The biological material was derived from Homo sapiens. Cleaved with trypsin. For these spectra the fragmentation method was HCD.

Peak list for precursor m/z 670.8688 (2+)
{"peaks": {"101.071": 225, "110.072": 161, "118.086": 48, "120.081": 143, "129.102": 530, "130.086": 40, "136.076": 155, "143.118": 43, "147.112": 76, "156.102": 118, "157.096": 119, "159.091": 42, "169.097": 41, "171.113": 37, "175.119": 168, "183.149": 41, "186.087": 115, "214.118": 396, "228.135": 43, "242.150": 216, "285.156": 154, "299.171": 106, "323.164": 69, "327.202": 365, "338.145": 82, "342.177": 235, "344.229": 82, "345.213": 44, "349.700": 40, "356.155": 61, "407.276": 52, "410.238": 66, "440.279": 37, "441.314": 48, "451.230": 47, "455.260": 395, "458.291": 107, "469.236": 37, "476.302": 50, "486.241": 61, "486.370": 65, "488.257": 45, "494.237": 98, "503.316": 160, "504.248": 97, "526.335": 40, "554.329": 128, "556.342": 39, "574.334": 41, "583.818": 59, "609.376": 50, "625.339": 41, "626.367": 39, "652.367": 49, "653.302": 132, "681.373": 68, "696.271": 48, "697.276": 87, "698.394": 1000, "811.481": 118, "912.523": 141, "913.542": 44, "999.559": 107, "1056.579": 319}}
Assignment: [+43.0058]-IQGSTIPINQAR - high, 99%
Modified residues: carbamylation on the N-terminus | Calculated mass: 1339.7208 Da | Precursor error: +1.7 ppm | Intensity explained: 42% | Stretches of unproven order: P7-I8, N9-A11
Peak identities: 101.071 = imm(Q), 129.102 = a(1), 157.096 = b(1), 175.119 = y(1), 285.156 = b(2), 342.177 = b(3), 349.700 = y(6)^2, 488.257 = y(4), 583.818 = y(11)-H2O^2, 681.373 = y(6)-NH3, 698.394 = y(6), 811.481 = y(7), 912.523 = y(8), 999.559 = y(9), 1056.579 = y(10)